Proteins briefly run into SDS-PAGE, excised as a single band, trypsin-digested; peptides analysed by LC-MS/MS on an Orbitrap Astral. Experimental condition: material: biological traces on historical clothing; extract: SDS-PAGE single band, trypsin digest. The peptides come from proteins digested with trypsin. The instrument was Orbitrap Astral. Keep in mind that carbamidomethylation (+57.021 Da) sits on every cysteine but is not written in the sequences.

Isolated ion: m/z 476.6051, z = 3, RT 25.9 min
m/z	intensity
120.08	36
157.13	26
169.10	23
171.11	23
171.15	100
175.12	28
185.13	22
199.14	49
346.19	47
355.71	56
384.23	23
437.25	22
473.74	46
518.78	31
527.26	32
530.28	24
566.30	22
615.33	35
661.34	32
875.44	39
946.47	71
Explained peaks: 175.12 -> y(1), 437.25 -> y(3), 661.34 -> y(5), 875.44 -> y(7), 946.47 -> y(8), 473.74 -> y(8)++, 530.28 -> y(9)++, 615.33 -> y(11)++, 199.14 -> b(2), 171.15 -> a(2), 157.13 -> internal AI-CO, 171.11 -> internal VA, 185.13 -> internal AI
Candidate: VVVAIADVSHYVR [0.99]
Mass error: +0.2 ppm; Explained intensity: 66%; Cleavages seen: 7 of 12; Neutral mass: 1426.793 Da